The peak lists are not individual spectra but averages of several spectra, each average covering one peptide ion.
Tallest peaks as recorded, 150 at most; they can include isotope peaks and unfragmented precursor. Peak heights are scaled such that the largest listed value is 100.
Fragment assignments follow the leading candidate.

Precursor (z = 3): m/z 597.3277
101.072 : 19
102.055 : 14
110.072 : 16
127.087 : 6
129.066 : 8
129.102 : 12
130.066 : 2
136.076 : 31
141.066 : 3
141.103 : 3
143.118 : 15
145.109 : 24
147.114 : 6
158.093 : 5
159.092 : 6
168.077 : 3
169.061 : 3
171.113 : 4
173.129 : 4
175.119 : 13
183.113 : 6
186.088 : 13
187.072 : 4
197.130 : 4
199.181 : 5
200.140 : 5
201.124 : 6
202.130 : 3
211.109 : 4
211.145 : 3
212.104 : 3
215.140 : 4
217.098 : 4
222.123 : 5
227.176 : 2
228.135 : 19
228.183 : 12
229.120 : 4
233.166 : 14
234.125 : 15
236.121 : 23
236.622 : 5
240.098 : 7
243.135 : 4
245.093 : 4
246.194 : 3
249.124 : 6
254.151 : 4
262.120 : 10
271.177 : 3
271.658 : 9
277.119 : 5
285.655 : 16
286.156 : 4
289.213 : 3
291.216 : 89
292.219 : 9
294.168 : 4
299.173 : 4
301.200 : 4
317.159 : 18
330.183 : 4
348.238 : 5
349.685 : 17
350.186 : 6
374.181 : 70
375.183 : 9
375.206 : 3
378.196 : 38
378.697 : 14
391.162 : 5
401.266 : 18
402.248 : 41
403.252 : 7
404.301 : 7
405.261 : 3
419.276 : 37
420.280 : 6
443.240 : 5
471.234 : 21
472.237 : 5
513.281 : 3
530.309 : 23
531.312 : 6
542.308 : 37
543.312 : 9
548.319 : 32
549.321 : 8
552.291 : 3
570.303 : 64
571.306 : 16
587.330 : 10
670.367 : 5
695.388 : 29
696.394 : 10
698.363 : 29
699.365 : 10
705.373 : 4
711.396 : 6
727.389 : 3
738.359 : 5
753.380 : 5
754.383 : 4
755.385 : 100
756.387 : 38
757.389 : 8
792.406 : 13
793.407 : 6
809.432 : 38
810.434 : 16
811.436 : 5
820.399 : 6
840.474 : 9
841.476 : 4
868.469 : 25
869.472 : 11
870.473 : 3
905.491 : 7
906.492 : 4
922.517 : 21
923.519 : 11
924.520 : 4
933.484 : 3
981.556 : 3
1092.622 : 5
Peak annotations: y1 +K[iTRAQ4plex] 291.216, y2 +Q 419.276, y3 +E 548.319, y4 +F 695.388, y5 +N 809.432, y6 +I 922.517, y8 +GI 1092.622, b1 +[iTRAQ4plex]-G 202.130, b2 +D 317.159, b3 +G 374.181, b4 +P 471.234, b5 +V 570.303, b6 +Q 698.363, b7 +G 755.385, b8 +I 868.469, b9 +I 981.556, y2-H2O 401.266, y2-NH3 402.248, y3-H2O 530.309, y5-NH3 792.406, y6-NH3 905.491, b5-H2O 552.291, b7-NH3 738.359, a4 443.240, a5 542.308, a6 670.367, a7 727.389, a8 840.474, int. GI-CO 143.118, int. QG-CO 158.093, int. GI 171.113, int. QG 186.088, int. PV 197.130, int. II-CO 199.181, int. VQ-CO 200.140, int. II 227.176, int. VQ 228.135, int. NF-CO 234.125, int. FE-CO 249.124, int. GPV 254.151, int. NF 262.120, int. FE 277.119, int. QGI 299.173, int. INF 375.206, int. NFE 391.162, Imm-Q 101.072, Imm-E 102.055, cleaved tag 145.109, y1 isotope 292.219, b3 isotope 375.183, y2-NH3 isotope 403.252, y2 isotope 420.280, b4 isotope 472.237, y3-H2O isotope 531.312, a5 isotope 543.312, y3 isotope 549.321, b5 isotope 571.306, y4 isotope 696.394, b6 isotope 699.365, b7 isotope 756.387, b7 2nd isotope 757.389, y5-NH3 isotope 793.407, y5 isotope 810.434, y5 2nd isotope 811.436, a8 isotope 841.476, b8 isotope 869.472, b8 2nd isotope 870.473, y6-NH3 isotope 906.492, y6 isotope 923.519, y6 2nd isotope 924.520
Ranking:
* [iTRAQ4plex]-GDGPVQGIINFEQK[iTRAQ4plex]	99%
Modified residues: an iTRAQ 4-plex tag on the N-terminus and an iTRAQ 4-plex tag on K14 | Theoretical neutral mass: 1788.9614 Da | Backbone bonds with an ion: 13 of 13 | Stretches of unproven order: none

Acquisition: Source species: Plasmodium falciparum. The data were collected using HCD fragmentation.